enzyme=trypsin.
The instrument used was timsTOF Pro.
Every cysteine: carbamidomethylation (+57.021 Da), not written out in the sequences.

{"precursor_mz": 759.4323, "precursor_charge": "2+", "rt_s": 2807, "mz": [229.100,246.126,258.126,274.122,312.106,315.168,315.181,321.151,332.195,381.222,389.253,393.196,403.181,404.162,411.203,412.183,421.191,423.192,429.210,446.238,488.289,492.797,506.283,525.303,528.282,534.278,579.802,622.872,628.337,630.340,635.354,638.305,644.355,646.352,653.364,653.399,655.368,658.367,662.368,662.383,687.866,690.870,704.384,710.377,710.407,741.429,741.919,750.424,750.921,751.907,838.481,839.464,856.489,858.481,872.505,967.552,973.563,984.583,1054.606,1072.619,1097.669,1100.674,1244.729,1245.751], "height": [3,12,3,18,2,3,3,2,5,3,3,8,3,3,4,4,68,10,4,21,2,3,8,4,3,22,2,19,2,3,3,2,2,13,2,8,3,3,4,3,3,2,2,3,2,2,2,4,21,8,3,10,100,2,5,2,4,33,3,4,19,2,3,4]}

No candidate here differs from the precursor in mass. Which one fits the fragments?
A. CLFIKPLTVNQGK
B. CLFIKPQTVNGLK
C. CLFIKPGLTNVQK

A: CLFIKPLTVNQGK. Totals of matched b and y ions: 16 for A, 10 for B and 11 for C.

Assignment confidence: 0.99
Ion assignments:
m/z 246.126: a2
m/z 274.122: b2
m/z 315.168: y3-17
m/z 332.195: y3
m/z 389.253: int FIK
m/z 393.196: a3
m/z 403.181: b3-18
m/z 421.191: b3
m/z 429.210: y4-17
m/z 446.238: y4
m/z 492.797: y9^2
m/z 506.283: a4
m/z 525.303: int PLTVN
m/z 528.282: y5-17
m/z 534.278: b4
m/z 622.872: y11^2
m/z 628.337: y6-18
m/z 644.355: b5-18
m/z 646.352: y6
m/z 653.364: int PLTVNQ
m/z 662.368: b5
m/z 741.429: y7-18
m/z 750.424: precursor-18^2
m/z 750.921: precursor-17^2
m/z 838.481: y8-18
m/z 839.464: y8-17
m/z 856.489: y8
m/z 872.505: b7
m/z 967.552: y9-17
m/z 973.563: b8
m/z 984.583: y9
m/z 1054.606: b9-18
m/z 1072.619: b9
m/z 1097.669: y10
m/z 1244.729: y11